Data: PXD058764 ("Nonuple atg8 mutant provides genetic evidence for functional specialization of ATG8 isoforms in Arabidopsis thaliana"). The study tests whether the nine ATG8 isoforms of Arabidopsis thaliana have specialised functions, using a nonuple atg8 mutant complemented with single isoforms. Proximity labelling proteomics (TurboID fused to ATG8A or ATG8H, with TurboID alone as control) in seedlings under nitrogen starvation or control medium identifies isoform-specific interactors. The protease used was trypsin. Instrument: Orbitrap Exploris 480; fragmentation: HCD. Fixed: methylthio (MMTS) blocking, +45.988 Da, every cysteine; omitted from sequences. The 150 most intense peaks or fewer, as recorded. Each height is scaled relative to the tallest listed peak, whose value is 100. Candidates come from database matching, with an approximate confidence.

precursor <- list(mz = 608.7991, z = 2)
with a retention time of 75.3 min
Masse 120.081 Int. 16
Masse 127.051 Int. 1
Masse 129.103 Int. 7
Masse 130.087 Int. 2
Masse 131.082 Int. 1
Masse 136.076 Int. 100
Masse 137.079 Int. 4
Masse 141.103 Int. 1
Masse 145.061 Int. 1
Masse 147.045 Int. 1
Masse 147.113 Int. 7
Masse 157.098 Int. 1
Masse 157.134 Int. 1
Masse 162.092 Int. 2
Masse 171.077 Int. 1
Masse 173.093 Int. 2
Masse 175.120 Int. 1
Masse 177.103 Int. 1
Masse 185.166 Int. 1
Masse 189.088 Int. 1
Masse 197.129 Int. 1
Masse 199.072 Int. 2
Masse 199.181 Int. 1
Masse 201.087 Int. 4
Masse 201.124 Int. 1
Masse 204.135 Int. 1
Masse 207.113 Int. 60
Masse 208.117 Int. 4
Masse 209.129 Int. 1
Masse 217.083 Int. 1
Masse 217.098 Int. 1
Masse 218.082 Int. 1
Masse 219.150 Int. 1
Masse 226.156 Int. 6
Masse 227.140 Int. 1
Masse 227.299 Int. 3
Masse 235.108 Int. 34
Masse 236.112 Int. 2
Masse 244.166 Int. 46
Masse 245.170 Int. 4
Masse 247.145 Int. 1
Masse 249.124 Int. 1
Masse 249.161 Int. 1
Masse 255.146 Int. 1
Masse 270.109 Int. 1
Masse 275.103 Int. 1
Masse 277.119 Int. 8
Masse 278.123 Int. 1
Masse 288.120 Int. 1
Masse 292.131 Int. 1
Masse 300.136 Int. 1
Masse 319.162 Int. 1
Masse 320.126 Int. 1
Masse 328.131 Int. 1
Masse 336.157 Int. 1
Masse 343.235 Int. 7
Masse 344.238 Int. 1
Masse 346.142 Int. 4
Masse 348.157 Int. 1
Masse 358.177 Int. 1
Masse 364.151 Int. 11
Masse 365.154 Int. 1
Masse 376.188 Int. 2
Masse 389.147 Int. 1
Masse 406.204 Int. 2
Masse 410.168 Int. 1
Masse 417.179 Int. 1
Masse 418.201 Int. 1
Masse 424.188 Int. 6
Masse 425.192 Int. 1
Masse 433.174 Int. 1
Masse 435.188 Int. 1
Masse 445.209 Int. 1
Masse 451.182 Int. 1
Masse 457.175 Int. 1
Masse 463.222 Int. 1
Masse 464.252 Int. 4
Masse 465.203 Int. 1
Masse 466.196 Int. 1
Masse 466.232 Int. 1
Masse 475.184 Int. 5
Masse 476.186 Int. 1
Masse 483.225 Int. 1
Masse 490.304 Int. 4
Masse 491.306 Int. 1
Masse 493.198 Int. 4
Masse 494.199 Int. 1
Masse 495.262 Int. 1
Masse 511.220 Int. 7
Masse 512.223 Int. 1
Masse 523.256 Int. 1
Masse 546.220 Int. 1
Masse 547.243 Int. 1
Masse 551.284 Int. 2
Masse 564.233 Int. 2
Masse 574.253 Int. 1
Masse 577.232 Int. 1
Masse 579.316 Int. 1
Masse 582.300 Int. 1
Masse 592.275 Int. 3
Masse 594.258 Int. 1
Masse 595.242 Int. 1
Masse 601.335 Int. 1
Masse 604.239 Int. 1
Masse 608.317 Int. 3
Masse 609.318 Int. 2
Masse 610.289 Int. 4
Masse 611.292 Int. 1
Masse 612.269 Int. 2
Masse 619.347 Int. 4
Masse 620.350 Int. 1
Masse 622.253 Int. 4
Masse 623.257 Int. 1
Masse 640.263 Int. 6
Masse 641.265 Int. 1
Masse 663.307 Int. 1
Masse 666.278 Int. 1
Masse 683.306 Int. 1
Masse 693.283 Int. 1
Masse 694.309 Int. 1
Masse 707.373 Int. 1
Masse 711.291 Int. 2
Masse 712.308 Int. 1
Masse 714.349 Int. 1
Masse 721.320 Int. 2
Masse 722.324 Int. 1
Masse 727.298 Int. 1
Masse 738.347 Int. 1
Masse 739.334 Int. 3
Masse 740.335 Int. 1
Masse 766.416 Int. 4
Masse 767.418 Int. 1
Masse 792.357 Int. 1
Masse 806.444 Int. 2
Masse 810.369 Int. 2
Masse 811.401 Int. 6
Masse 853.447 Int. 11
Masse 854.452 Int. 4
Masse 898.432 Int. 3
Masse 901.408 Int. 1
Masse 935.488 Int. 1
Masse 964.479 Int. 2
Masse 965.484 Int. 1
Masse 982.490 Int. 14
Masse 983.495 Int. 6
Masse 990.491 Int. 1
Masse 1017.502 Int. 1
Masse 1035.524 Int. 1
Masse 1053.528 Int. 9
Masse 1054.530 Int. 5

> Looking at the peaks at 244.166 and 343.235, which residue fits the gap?
The residue mass of valine (V) is 99.068, which matches the gap of 99.069.

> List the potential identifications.
YAESFEFVPK (secure)

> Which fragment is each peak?
147.113 y_1 +K, 244.166 y_2 +P, 343.235 y_3 +V, 490.304 y_4 +F, 619.347 y_5 +E, 766.416 y_6 +F, 853.447 y_7 +S, 982.490 y_8 +E, 1053.528 y_9 +A, 235.108 b_2 +YA, 364.151 b_3 +E, 451.182 b_4 +S, 727.298 b_6 +FE, 129.103 y_1-H2O, 130.087 y_1-NH3, 226.156 y_2-H2O, 227.140 y_2-NH3, 601.335 y_5-H2O, 964.479 y_8-H2O, 1035.524 y_9-H2O, 217.098 b_2-H2O, 346.142 b_3-H2O, 433.174 b_4-H2O, 207.113 a_2, 336.157 a_3, 173.093 int. AE-CO, 189.088 int. ES-CO, 197.129 int. VP, 199.072 int. ES-H2O, 201.087 int. AE, 217.083 int. ES, 219.150 int. FV-CO, 247.145 int. FV, 249.124 int. FE-CO, 270.109 int. AES-H2O, 277.119 int. FE, 288.120 int. AES, 358.177 int. EFV-H2O, 376.188 int. EFV, 424.188 int. FEF, 435.188 int. AESF, 511.220 int. SFEF, 523.256 int. FEFV, 120.081 immonium F, 136.076 immonium Y, 137.079 immonium Y isotope, 208.117 a_2 isotope, 236.112 b_2 isotope, 245.170 y_2 isotope, 278.123 int. FE isotope, 344.238 y_3 isotope, 365.154 b_3 isotope, 425.192 int. FEF isotope, 491.306 y_4 isotope, 512.223 int. SFEF isotope, 620.350 y_5 isotope, 767.418 y_6 isotope, 854.452 y_7 isotope, 965.484 y_8-H2O isotope, 983.495 y_8 isotope, 1054.530 y_9 isotope